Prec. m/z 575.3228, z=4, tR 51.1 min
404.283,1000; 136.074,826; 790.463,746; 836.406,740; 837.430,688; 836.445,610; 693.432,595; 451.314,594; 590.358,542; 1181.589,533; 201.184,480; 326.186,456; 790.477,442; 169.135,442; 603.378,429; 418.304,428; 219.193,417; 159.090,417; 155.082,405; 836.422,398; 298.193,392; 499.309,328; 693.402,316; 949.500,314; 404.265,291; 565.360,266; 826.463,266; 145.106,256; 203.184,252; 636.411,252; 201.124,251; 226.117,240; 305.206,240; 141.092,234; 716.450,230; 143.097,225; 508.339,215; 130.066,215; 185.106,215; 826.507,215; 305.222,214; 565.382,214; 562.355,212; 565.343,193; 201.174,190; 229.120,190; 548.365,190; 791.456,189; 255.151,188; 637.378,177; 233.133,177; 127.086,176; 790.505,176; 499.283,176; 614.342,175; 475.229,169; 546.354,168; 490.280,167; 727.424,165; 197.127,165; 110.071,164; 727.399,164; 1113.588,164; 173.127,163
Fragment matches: 404.283: b(1), 136.074: immonium Y, 693.432: y(5), 451.314: y(1), 590.358: b(2), 1181.589: b(7)-H2O, 790.477: y(6), 159.090: immonium W, 836.422: b(4), 693.402: a(3), 949.500: b(5), 565.360: y(3), 636.411: y(4), 226.117: int PGA, 508.339: y(2), 562.355: a(2)
Shortlist:
1. (+304.21)-VWMDLYSIPVPGAGGK(+304.21) | firm, 99%
Mods: an iTRAQ 8-plex tag on the N-terminus and an iTRAQ 8-plex tag on K16
Molecular formula: C93[13C]14H168N24[15N]2O27S
Calculated mass: 2297.2703 Da
Precursor mass error: -3.6 ppm
Explained intensity: 35%
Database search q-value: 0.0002
Protein match: Aconitase/3-isopropylmalate dehydratase large subunit alpha/beta/alpha domain-containing protein (Ahy_A08g041269, A0A445C252)
Protein positions: 433-448
Stretches of unproven order: M3-D4, Y6-V10

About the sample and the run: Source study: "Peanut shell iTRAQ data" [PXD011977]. The sample is from Arachis hypogaea. The sample: run type: fraction series; material: shell; extract: high-pH reversed-phase peptide fraction; itraq channels: mixed treatment conditions. Enzymatic digestion was performed using trypsin. The experiment used TripleTOF 5600 as its mass spectrometer.